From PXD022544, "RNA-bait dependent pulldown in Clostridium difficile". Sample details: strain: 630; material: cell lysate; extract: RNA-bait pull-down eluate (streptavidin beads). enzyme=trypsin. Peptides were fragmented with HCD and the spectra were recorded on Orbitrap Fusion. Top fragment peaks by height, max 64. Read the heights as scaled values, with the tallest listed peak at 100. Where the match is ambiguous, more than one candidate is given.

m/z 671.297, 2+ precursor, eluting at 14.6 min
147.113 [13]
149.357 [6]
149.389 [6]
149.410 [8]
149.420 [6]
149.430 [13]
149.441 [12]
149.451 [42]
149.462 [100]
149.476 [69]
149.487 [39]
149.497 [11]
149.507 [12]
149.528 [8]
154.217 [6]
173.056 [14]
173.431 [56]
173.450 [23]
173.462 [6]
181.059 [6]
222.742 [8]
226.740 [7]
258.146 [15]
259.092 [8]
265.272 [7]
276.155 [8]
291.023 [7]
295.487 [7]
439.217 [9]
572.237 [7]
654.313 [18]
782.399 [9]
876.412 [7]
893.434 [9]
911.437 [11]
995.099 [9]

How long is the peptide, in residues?
11 amino acid residues.

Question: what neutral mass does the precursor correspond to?
Taking the proton mass 1.00728 off the m/z and then multiplying by 2 gives 1340.579 Da.

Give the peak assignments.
{"654.313": "y5", "258.146": "y2-H2O", "173.056": "b2", "147.113": "y1", "911.437": "y7", "782.399": "y6", "893.434": "y7-H2O", "439.217": "y3", "276.155": "y2"}

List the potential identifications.
#1 GDEEEKSQYEK, probability 99%

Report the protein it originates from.
Class III stress response-related ATPase, AAA+ superfamily (clpC, Q18CA9), residues 683 to 693.